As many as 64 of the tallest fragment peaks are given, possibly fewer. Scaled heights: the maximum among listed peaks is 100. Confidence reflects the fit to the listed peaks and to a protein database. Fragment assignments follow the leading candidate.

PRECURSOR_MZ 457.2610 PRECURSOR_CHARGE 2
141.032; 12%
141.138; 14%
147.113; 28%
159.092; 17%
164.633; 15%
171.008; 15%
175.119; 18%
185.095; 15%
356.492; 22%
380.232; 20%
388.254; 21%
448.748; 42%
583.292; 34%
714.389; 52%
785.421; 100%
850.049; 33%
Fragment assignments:
147.113 y1
388.254 y4
714.389 y6
785.421 y7
583.292 b5
448.748 p-NH3²⁺
Call: KAYYGLAK (prob. 0.99)
Calculated mass: 912.5069 Da
Matched intensity: 60%
Bond coverage: 5 of 7
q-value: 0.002
Measured neutral mass: 912.507 Da
Stretches of unproven order: L6-A7

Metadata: Sample origin: Arabidopsis thaliana. The sample was digested using trypsin.